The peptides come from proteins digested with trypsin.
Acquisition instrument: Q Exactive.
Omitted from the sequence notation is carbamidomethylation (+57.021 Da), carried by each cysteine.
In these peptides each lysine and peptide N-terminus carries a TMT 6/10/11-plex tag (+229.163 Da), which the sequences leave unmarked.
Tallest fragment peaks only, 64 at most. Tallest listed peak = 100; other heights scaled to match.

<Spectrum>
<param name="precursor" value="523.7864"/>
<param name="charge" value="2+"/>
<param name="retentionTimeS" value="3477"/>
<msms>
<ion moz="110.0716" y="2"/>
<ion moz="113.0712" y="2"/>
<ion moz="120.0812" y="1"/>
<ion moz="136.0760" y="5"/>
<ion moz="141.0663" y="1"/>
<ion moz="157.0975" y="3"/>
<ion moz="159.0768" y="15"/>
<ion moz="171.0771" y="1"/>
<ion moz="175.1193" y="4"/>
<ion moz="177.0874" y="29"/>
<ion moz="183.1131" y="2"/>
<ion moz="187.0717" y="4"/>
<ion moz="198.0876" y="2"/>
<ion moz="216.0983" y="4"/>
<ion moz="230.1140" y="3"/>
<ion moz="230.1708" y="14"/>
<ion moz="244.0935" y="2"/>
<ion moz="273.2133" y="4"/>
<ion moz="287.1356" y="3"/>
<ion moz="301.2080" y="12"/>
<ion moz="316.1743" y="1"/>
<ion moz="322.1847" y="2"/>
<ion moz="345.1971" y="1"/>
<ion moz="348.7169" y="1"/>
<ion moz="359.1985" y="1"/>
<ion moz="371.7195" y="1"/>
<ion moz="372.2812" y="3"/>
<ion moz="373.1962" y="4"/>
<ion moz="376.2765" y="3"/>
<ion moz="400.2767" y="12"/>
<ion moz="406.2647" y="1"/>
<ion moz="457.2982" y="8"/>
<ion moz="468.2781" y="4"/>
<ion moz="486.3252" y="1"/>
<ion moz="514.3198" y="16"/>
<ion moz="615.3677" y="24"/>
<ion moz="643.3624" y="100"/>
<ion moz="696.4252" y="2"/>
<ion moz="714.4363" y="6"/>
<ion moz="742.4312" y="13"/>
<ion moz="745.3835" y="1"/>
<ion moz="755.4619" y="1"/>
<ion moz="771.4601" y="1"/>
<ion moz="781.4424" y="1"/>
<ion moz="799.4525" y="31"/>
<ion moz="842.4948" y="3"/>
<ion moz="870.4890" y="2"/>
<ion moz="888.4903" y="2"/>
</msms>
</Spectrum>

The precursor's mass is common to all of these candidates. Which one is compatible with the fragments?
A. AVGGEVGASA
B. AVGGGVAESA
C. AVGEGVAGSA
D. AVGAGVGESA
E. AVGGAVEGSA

Candidate A: AVGGEVGASA.

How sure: 0.99
Ion assignments: 157.10 = VG internal, 159.08 = y2-H2O+, 177.09 = y2+, 187.07 = GE internal, 198.09 = GAS-H2O internal, 216.10 = GAS internal, 230.11 = y3-H2O+, 230.17 = whole tag, 244.09 = GGE internal, 273.21 = a1+, 287.14 = y4-H2O+, 301.21 = b1+, 372.28 = a2+, 400.28 = b2+, 457.30 = b3+, 486.33 = a4+, 514.32 = b4+, 615.37 = a5+, 643.36 = b5+, 714.44 = a6+, 742.43 = b6+, 771.46 = a7+, 781.44 = b7-H2O+, 799.45 = b7+, 842.49 = a8+, 870.49 = b8+